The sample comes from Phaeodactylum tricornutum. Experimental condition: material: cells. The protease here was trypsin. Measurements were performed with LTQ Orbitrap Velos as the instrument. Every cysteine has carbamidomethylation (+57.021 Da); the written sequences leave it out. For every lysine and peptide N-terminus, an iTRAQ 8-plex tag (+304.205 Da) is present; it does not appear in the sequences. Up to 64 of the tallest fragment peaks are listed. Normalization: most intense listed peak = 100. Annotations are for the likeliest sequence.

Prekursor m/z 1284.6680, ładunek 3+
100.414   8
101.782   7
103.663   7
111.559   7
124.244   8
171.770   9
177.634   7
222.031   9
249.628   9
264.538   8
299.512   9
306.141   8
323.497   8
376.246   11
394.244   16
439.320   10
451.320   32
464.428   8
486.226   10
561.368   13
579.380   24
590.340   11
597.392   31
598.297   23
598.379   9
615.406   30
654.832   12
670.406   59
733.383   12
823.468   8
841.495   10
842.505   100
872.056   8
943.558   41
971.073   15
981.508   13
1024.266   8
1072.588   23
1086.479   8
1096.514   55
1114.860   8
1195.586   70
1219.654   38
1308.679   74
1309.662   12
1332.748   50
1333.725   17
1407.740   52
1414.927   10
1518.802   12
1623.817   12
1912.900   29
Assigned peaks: 451.32: y1 | 598.38: y2 | 842.51: y4 | 943.56: y5 | 1072.59: y6 | 1219.65: y7 | 1332.75: y8 | 376.25: b1 | 733.38: b4 | 981.51: b6 | 1096.51: b7 | 1195.59: b8 | 1308.68: b9 | 1407.74: b10 | 1623.82: b12 | 1912.90: b15
Best hit: ANQDTFDVIVTDSSDPVGPASVLFETPFFK, 99%
Molecular formula: C162[13C]14H267N39[15N]2O55
Mass error: +1.4 ppm
Intensity explained: 57%
Bonds covered: 16 of 29
Observed mass: 3850.982 Da